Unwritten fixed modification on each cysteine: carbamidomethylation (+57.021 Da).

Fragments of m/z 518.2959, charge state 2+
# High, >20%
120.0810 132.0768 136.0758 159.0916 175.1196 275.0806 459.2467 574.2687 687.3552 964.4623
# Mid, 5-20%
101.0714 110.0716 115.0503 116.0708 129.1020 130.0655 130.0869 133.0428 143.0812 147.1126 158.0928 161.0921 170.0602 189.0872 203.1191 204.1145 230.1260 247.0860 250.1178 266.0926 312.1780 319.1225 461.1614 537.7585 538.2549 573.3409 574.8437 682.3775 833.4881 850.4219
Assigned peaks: y1 +R 175.1196, y5 573.3409, y7 +FL 833.4881, y1-NH3 158.0928, imm. F 120.0810
Leading candidate: TTFLLDAVR 90%
Modified residues: none; Calculated mass: 1034.5760 Da; Cleavages seen: 3 of 8; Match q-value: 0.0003; From protein: Ran-binding protein 6 (RANBP6, O60518); Residues: 50-58; Protein's organism: Homo sapiens; Observed mass: 1034.577 Da
Looks chimeric with: NCWQNYLDFHR, 3+, precursor 518.23. Ions: b2 275.0806, y2 312.1780, y3 459.2467, b3 461.1614, y5 687.3552, y6 850.4219, y7 964.4623

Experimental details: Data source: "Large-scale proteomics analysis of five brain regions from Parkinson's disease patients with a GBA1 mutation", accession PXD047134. The sample under study is from Homo sapiens. Recorded for this sample: material: brain tissue; clinical group: idiopathic Parkinson's disease. The digestion used trypsin. The spectra come from Q Exactive HF, and fragmentation was by HCD.